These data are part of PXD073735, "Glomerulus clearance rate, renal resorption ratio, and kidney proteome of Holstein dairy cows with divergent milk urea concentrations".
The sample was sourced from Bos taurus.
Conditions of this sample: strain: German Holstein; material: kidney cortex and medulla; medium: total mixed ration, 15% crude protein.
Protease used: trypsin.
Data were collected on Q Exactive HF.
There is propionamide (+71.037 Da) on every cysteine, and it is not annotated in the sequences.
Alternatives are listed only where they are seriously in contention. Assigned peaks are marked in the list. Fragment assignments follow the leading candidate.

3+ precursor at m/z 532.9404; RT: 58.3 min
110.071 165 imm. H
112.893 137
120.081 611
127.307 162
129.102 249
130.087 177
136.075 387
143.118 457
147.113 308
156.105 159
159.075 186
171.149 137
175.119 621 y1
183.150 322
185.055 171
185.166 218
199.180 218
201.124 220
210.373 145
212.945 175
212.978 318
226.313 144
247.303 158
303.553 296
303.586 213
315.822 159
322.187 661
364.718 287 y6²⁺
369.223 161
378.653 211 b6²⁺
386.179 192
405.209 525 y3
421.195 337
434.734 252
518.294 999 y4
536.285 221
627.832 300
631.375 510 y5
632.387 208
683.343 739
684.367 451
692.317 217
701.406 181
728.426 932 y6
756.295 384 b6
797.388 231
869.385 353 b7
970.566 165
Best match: DDM[Oxidation]IHQLPLLTER (confidence 0.99)
Calculated mass: 1595.7977 Da
Share of listed intensity explained: 33%
Backbone bonds with an ion: 6 of 12
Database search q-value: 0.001
Precursor neutral mass: 1595.799 Da